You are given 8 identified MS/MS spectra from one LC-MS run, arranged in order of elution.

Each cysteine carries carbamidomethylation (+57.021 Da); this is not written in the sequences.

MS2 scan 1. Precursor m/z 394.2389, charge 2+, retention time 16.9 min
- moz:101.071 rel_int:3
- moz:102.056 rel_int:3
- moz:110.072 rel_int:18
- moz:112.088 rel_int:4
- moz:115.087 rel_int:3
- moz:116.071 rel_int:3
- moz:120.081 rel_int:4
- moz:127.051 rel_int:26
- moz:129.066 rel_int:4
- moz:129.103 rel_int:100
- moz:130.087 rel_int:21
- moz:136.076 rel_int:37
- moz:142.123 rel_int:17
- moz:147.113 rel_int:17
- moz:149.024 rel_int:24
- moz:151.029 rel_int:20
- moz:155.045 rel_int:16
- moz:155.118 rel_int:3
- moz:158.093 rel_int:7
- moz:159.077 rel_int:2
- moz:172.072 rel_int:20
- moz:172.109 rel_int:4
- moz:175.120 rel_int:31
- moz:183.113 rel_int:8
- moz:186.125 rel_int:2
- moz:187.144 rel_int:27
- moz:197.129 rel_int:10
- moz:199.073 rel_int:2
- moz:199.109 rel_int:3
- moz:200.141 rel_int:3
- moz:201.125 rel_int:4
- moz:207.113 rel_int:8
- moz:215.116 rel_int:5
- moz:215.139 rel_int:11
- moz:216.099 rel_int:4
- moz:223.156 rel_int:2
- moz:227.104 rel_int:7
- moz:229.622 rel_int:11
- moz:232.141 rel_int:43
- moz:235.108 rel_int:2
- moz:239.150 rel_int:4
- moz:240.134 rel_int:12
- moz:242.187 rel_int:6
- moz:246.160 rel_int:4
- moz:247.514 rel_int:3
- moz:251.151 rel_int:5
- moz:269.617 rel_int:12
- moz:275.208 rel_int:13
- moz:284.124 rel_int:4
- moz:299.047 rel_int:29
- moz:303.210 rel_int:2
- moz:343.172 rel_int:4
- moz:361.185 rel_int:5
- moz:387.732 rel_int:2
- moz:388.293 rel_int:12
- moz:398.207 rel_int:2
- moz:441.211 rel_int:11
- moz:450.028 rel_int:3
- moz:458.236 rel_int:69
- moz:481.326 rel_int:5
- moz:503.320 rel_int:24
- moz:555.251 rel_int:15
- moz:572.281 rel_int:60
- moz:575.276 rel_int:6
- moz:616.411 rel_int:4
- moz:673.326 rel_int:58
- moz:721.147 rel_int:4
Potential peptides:
1. GNIDLKK (90%)
Cleavages seen: 5 of 6
Protein: Tyrosine phenol-lyase (tpl, A0A0B7GY79)
Order taken from the database: G1-N2
Ions assigned: 147.113 [y1] | 275.208 [y2] | 388.293 [y3] | 503.320 [y4] | 172.072 [b2] | 129.103 [y1-H2O] | 130.087 [y1-NH3] | 155.045 [b2-NH3]
Probably mixed in: ITNPEGR, 2+, precursor 393.71. Ions: 175.120 [y1] | 215.139 [b2] | 232.141 [y2] | 361.185 [y3] | 458.236 [y4] | 572.281 [y5] | 673.326 [y6]

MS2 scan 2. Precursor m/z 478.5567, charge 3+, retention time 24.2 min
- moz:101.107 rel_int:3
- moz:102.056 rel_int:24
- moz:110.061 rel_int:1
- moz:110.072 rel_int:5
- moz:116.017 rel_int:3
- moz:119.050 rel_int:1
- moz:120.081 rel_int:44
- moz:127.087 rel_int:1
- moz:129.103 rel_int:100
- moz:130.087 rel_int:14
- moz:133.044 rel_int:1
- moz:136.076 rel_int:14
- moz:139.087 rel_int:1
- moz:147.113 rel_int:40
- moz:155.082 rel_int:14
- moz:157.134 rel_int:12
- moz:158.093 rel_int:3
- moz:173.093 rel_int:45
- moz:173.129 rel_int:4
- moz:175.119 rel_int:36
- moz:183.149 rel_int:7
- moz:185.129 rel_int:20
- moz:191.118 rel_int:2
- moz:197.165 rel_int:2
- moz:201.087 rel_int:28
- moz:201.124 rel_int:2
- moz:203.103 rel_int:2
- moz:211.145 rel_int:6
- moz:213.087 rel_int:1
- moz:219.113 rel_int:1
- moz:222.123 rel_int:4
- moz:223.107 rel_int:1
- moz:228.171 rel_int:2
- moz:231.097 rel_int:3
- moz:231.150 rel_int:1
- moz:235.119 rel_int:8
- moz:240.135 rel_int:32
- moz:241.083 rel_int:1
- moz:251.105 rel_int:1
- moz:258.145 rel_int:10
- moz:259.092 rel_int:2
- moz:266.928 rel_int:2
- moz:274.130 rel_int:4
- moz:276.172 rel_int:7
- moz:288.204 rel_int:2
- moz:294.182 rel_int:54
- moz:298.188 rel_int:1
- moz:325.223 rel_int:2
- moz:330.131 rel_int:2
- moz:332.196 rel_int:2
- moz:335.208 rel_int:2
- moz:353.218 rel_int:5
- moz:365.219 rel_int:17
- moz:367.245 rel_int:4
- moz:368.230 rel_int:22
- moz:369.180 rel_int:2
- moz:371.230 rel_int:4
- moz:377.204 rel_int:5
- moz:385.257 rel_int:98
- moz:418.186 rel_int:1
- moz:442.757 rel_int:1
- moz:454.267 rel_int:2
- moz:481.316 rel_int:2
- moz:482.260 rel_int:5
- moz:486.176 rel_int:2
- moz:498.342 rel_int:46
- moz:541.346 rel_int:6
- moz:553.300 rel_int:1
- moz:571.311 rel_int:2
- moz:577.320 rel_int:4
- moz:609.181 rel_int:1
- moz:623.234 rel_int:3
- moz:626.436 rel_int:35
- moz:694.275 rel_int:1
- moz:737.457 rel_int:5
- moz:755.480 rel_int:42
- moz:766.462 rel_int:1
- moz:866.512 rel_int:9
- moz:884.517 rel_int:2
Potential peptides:
1. HPGGCNAYSITEK (90%)
Cleavages seen: 6 of 12
Protein: MBL fold metallo-hydrolase (FUT82_13275, A0A0B7GRV1)
Order taken from the database: H1-P2, G3-N6, S9-I10, T11-E12
Ions assigned: 147.113 [y1] | 377.204 [y3] | 577.320 [y5] | 235.119 [b2] | 623.234 [b6] | 694.275 [b7] | 129.103 [y1-H2O] | 130.087 [y1-NH3] | 258.145 [y2-H2O] | 274.130 [b3-H2O] | 101.107 [K immonium] | 102.056 [E immonium] | 110.072 [H immonium] | 133.044 [C(cam) immonium] | 136.076 [Y immonium]
Probably mixed in: AEEKIPLR, 2+, precursor 478.28. Ions: 175.119 [y1] | 201.087 [b2] | 288.204 [y2] | 330.131 [b3] | 385.257 [y3] | 498.342 [y4] | 571.311 [b5] | 626.436 [y5] | 755.480 [y6] | 884.517 [y7]

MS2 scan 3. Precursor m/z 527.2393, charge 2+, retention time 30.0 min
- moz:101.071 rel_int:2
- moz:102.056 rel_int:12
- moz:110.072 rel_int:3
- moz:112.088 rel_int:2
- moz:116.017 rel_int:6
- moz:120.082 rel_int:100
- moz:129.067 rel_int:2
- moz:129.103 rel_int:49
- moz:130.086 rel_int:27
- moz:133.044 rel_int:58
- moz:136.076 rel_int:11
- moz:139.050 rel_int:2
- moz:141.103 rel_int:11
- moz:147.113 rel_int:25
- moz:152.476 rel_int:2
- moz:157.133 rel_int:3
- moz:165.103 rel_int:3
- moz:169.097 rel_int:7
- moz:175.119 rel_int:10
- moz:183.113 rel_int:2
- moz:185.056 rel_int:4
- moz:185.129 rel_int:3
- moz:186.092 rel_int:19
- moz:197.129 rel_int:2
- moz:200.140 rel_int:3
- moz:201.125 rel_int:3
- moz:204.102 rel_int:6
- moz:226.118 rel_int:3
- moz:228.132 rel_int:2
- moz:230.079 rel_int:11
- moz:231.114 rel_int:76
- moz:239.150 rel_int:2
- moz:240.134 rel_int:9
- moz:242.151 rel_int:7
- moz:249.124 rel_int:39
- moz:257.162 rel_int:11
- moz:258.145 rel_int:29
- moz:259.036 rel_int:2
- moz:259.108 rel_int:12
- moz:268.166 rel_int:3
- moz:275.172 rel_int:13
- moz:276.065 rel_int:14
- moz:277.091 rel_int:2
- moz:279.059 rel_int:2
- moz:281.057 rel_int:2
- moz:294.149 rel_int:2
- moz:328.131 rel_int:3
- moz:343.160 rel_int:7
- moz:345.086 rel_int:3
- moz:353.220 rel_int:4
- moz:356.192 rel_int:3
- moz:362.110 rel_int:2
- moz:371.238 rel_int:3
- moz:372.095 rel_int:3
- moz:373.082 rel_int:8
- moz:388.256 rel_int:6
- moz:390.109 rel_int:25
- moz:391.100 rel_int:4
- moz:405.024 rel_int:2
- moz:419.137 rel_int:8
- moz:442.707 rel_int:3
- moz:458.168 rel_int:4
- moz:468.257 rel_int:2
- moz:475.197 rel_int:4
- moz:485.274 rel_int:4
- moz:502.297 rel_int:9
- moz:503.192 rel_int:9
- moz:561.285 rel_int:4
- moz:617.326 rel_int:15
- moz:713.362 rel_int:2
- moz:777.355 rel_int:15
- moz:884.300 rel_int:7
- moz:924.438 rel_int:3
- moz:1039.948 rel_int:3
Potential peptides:
1. EFCDNLQK (99%)
Cleavages seen: 6 of 7
Protein: Exodeoxyribonuclease (exoA, A0A0B7GZ74)
Order taken from the database: E1-F2
Ions assigned: 147.113 [y1] | 275.172 [y2] | 388.256 [y3] | 502.297 [y4] | 617.326 [y5] | 777.355 [y6] | 129.103 [y1-H2O] | 130.086 [y1-NH3] | 257.162 [y2-H2O] | 258.145 [y2-NH3] | 485.274 [y4-NH3] | 259.108 [b2-H2O] | 419.137 [b3-H2O] | 102.056 [a1] | 249.124 [a2] | 200.140 [internal NL-CO] | 228.132 [internal NL] | 230.079 [internal DN] | 242.151 [internal LQ] | 276.065 [internal CD] | 343.160 [internal DNL] | 356.192 [internal NLQ] | 390.109 [internal CDN] | 503.192 [internal CDNL] | 101.071 [Q immonium] | 120.082 [F immonium] | 133.044 [C(cam) immonium]

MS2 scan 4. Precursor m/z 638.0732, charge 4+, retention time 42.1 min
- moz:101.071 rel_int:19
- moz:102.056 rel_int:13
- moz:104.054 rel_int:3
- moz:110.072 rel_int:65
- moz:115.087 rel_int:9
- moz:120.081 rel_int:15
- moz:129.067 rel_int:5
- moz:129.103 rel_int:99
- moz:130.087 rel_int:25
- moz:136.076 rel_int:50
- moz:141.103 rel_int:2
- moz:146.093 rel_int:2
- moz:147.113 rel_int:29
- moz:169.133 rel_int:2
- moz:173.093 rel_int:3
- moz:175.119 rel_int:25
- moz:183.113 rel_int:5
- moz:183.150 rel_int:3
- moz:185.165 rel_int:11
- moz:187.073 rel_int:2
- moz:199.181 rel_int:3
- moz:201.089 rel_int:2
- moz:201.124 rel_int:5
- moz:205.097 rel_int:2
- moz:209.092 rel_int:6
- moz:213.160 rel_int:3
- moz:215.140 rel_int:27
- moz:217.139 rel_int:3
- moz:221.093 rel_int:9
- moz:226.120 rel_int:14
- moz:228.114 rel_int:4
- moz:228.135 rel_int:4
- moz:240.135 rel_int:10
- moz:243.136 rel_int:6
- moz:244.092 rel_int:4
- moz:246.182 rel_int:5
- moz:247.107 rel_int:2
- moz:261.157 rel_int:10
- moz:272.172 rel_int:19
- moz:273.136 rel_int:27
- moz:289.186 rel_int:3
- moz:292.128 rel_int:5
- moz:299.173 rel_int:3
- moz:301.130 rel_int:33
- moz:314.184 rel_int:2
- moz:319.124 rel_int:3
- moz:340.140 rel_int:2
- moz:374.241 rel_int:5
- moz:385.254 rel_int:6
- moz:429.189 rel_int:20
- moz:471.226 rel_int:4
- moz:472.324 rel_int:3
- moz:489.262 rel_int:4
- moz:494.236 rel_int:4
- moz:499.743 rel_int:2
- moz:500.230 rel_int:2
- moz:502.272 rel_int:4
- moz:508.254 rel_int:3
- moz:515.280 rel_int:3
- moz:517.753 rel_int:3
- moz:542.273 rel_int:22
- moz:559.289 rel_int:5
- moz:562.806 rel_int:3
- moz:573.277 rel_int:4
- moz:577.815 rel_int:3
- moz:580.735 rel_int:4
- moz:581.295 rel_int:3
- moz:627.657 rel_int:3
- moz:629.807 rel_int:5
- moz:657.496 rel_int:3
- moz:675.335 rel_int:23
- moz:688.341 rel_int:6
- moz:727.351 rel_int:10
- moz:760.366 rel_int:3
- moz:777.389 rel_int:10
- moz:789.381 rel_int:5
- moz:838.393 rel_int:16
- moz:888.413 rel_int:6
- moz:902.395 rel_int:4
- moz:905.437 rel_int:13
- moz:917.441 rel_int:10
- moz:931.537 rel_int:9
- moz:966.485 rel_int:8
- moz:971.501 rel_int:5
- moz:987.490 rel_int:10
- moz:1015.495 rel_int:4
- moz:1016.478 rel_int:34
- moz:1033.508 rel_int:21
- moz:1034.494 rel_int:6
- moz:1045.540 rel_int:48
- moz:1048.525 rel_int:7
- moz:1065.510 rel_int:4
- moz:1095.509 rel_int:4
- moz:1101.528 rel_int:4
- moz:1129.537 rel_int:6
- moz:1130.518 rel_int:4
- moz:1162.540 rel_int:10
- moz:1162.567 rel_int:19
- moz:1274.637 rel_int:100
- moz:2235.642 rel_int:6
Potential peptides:
1. HYGALQGLNKAETAEKYGEDQVK (99%)
Cleavages seen: 11 of 22
Protein: 2,3-bisphosphoglycerate-dependent phosphoglycerate mutase (gpmA, A0A0B7GTS8)
Order taken from the database: H1-Y2, G3-A4, Q6-G7, L8-E15, G18-E19
Ions assigned: 147.113 [y1] | 246.182 [y2] | 374.241 [y3] | 489.262 [y4] | 675.335 [y6] | 838.393 [y7] | 966.485 [y8] | 301.130 [b2] | 429.189 [b4] | 542.273 [b5] | 727.351 [b7] | 129.103 [y1-H2O] | 130.087 [y1-NH3] | 340.140 [b3-H2O] | 273.136 [a2] | 292.128 [internal YGA] | 299.173 [internal LQG] | 314.184 [internal NKA] | 101.071 [Q immonium] | 102.056 [E immonium] | 110.072 [H immonium] | 136.076 [Y immonium]

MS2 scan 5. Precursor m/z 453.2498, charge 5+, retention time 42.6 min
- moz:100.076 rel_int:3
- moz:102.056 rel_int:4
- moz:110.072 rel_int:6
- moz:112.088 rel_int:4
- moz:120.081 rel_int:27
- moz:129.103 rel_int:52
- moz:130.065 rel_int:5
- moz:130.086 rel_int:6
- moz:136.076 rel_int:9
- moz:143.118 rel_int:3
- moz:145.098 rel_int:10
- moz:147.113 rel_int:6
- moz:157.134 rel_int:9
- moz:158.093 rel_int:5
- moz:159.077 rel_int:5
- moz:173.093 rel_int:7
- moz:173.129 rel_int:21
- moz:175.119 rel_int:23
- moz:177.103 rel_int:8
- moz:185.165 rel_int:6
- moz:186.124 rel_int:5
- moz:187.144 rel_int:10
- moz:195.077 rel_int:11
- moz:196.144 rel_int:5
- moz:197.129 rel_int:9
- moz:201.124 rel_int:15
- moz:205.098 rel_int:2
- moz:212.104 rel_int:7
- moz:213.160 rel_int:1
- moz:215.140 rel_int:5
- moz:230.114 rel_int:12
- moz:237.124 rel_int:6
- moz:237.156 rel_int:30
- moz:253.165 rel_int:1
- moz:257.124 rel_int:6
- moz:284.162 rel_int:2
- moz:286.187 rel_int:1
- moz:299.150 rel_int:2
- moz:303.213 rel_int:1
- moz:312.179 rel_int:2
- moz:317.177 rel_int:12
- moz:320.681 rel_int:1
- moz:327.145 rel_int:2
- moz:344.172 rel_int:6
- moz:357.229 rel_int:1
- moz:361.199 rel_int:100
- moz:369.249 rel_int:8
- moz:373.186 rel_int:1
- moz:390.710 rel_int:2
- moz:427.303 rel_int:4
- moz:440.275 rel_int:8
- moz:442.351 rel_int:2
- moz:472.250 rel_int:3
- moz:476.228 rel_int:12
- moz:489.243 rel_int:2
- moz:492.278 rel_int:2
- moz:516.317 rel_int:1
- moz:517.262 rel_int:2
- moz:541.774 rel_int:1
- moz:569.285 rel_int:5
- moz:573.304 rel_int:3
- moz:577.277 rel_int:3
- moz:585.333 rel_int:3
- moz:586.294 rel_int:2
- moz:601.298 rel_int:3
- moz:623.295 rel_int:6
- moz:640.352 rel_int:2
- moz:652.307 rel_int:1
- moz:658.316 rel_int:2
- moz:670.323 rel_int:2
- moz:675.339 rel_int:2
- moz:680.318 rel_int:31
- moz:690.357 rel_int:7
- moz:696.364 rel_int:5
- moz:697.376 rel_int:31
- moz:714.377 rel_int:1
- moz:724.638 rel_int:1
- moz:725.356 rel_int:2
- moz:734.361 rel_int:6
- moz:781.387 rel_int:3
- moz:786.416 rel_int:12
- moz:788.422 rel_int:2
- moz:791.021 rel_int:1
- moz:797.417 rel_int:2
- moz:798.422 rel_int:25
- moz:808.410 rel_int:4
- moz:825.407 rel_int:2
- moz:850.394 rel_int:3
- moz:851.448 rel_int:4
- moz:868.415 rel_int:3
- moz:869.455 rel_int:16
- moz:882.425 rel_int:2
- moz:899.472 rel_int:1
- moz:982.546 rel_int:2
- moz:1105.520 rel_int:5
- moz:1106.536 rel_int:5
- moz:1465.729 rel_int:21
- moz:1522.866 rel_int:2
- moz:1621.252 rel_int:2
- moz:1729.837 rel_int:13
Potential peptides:
1. TADKTYTSLTVVLATGAEHRK (99%)
Cleavages seen: 13 of 20
Protein: Thioredoxin reductase (trxB, A0A0B7GWQ5)
Order taken from the database: T1-A2, D3-T5, T7-S8, L9-T10, A17-E18
Ions assigned: 147.113 [y1] | 303.213 [y2] | 440.275 [y3] | 640.352 [y5] | 320.681 [y5^2+] | 697.376 [y6] | 798.422 [y7] | 869.455 [y8] | 982.546 [y9] | 173.093 [b2] | 517.262 [b5] | 680.318 [b6] | 868.415 [b8] | 541.774 [b10^2+] | 129.103 [y1-H2O] | 130.086 [y1-NH3] | 286.187 [y2-NH3] | 390.710 [y7-H2O^2+] | 851.448 [y8-H2O] | 850.394 [b8-H2O] | 145.098 [a2] | 102.056 [E immonium] | 110.072 [H immonium] | 112.088 [R-NH3 immonium] | 136.076 [Y immonium]
Probably mixed in: TQISIRDEGKGFDWR, 4+, precursor 452.73. Ions: 175.119 [y1] | 230.114 [b2] | 361.199 [y2] | 476.228 [y3] | 623.295 [y4] | 808.410 [y6] | 1465.729 [y12]

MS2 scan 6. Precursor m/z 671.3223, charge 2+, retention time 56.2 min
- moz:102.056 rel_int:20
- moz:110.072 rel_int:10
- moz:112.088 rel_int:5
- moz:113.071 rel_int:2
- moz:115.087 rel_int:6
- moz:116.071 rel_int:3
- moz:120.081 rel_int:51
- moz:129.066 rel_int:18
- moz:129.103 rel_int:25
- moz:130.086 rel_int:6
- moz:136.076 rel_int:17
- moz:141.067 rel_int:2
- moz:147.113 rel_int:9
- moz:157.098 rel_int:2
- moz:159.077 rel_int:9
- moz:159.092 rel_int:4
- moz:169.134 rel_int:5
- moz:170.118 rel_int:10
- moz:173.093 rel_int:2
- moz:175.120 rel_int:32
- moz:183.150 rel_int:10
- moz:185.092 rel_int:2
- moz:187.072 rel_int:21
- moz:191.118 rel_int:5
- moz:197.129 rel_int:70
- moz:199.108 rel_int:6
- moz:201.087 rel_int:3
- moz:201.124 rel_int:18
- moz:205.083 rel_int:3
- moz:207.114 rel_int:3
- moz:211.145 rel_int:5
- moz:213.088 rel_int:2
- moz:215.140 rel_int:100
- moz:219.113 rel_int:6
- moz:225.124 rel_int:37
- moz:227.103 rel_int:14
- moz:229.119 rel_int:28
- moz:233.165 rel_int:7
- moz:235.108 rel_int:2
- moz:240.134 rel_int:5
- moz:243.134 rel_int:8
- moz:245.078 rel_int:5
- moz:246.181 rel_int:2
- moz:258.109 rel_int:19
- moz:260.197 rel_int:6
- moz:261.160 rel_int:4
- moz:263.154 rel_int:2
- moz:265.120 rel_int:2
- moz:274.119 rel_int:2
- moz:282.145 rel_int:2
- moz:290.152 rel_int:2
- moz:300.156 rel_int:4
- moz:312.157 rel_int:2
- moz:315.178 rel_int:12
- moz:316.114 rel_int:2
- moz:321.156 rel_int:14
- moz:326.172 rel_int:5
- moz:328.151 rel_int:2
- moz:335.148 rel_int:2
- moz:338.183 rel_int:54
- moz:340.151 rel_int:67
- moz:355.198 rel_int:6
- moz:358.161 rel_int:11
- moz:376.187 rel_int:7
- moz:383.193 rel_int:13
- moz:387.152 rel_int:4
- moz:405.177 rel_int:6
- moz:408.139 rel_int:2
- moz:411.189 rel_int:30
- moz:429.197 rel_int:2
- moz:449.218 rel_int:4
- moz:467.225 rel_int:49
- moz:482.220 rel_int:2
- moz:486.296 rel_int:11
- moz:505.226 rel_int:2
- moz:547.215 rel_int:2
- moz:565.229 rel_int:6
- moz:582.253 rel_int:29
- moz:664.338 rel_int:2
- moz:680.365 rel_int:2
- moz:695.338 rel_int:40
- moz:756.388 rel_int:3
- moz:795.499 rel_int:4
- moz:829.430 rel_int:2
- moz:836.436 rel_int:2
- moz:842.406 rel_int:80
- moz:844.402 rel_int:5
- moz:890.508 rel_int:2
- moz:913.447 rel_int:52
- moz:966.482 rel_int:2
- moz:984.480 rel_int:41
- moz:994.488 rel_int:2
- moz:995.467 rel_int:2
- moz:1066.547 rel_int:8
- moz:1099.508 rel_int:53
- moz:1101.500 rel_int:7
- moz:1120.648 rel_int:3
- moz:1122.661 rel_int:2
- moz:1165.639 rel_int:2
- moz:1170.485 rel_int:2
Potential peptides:
1. EIDAAFIDEYR (99%)
Cleavages seen: 9 of 10
Protein: Pyrophosphate--fructose 6-phosphate 1-phosphotransferase (pfp, A0A0B7GS32)
Order taken from the database: E1-I2
Ions assigned: 175.120 [y1] | 338.183 [y2] | 467.225 [y3] | 582.253 [y4] | 695.338 [y5] | 842.406 [y6] | 913.447 [y7] | 984.480 [y8] | 1099.508 [y9] | 243.134 [b2] | 358.161 [b3] | 429.197 [b4] | 321.156 [y2-NH3] | 449.218 [y3-H2O] | 565.229 [y4-NH3] | 225.124 [b2-H2O] | 340.151 [b3-H2O] | 411.189 [b4-H2O] | 482.220 [b5-H2O] | 102.056 [a1] | 215.140 [a2] | 159.077 [internal DA-CO] | 187.072 [internal DA] | 191.118 [internal AF-CO] | 201.124 [internal ID-CO] | 219.113 [internal AF] | 229.119 [internal ID] | 233.165 [internal FI-CO] | 245.078 [internal DE] | 258.109 [internal DAA] | 261.160 [internal FI] | 290.152 [internal AAF] | 300.156 [internal IDA] | 376.187 [internal FID] | 405.177 [internal DAAF] | 408.139 [internal DEY] | 112.088 [R-NH3 immonium] | 120.081 [F immonium] | 136.076 [Y immonium]

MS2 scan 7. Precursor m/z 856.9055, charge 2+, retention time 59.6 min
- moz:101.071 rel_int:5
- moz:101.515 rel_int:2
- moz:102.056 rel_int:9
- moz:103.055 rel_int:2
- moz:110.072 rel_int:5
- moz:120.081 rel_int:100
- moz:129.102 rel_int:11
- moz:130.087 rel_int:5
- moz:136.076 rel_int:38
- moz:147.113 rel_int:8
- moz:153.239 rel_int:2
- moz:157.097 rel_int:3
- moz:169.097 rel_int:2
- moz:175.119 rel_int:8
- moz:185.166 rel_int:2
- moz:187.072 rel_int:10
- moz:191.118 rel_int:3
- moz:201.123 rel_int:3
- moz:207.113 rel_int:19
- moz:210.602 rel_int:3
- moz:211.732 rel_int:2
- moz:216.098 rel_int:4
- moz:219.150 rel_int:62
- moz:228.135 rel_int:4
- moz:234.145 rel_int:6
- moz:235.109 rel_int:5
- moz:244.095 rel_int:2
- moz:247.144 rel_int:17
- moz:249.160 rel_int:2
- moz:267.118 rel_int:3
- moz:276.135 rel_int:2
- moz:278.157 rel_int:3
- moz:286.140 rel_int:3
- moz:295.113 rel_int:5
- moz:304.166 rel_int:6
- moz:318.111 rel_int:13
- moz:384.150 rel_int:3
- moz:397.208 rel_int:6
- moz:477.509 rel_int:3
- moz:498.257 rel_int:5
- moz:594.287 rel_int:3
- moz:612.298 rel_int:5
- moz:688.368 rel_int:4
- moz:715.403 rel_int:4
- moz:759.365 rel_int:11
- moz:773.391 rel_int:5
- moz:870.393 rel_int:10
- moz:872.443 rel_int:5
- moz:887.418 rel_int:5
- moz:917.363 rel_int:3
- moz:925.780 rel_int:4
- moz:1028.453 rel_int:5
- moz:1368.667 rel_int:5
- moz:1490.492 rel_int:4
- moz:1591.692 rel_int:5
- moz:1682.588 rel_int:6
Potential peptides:
1. FVGEMYVQFNTYSK (99%)
Cleavages seen: 9 of 13
Protein: Arginine--tRNA ligase (argS, A0AAE6IVN8)
Order taken from the database: F1-V2, E4-V7
Ions assigned: 147.113 [y1] | 234.145 [y2] | 397.208 [y3] | 498.257 [y4] | 612.298 [y5] | 759.365 [y6] | 887.418 [y7] | 247.144 [b2] | 304.166 [b3] | 129.102 [y1-H2O] | 130.087 [y1-NH3] | 594.287 [y5-H2O] | 870.393 [y7-NH3] | 219.150 [a2] | 157.097 [internal VG] | 187.072 [internal GE] | 216.098 [internal NT] | 228.135 [internal VQ] | 267.118 [internal MY-CO] | 276.135 [internal QF] | 286.140 [internal VGE] | 295.113 [internal MY] | 318.111 [internal GEM] | 101.071 [Q immonium] | 102.056 [E immonium] | 120.081 [F immonium] | 136.076 [Y immonium]

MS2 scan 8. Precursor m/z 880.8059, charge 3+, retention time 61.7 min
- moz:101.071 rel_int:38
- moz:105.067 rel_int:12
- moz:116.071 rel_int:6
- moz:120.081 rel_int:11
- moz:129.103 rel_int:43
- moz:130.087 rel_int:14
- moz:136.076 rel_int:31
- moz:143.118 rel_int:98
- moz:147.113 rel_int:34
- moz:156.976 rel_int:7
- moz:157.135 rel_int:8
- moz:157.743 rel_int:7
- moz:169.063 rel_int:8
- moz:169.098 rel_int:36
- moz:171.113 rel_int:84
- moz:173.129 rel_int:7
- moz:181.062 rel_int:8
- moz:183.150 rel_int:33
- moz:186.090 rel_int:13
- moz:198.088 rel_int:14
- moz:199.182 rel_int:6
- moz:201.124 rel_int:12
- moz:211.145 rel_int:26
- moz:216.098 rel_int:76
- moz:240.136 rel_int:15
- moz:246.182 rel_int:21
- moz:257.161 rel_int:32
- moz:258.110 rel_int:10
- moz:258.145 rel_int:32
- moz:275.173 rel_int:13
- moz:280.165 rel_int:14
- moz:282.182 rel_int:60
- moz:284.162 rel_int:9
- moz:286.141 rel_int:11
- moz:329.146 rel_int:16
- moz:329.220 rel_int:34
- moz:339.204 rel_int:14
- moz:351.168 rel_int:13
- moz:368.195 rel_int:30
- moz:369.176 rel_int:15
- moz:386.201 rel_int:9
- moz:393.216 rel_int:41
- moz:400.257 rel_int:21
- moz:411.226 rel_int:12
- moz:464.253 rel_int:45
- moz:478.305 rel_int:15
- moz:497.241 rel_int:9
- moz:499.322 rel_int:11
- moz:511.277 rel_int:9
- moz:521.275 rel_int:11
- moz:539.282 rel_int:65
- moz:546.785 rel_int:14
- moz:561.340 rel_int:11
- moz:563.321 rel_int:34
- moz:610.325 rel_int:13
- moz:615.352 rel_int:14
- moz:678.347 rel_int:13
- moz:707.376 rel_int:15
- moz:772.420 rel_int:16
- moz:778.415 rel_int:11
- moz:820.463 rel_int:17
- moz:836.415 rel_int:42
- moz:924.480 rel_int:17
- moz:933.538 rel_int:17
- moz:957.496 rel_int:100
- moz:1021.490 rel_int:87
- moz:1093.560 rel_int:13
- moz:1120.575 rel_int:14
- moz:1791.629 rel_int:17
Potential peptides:
1. GLSQPIAEQPALLTTVGQSADVAM[Oxidation]VK (99%)
Cleavages seen: 13 of 25
Protein: DUF6305 domain-containing protein (FUT82_07265, A0A0B7GP74)
Order taken from the database: G1-L2, P5-Q9, P10-T15, G17-Q18, S19-A20
Ions assigned: 147.113 [y1] | 246.182 [y2] | 393.216 [y3] | 464.253 [y4] | 563.321 [y5] | 678.347 [y6] | 836.415 [y8] | 1021.490 [y10] | 1120.575 [y11] | 171.113 [b2] | 258.145 [b3] | 386.201 [b4] | 924.480 [b9] | 129.103 [y1-H2O] | 130.087 [y1-NH3] | 329.220 [y3-CH4SO] | 400.257 [y4-CH4SO] | 499.322 [y5-CH4SO] | 772.420 [y8-CH4SO] | 957.496 [y10-CH4SO] | 240.136 [b3-H2O] | 368.195 [b4-H2O] | 369.176 [b4-NH3] | 778.415 [b8-H2O] | 143.118 [a2] | 282.182 [internal PIA] | 286.141 [internal ADV] | 329.146 [internal AEQ] | 339.204 [internal QPI] | 411.226 [internal PIAE] | 539.282 [internal PIAEQ] | 101.071 [Q immonium]

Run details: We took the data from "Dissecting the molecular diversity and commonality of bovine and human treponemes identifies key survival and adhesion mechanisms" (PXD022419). Experimental condition: material: cell pellet. Protease used: trypsin. Recorded on Q Exactive.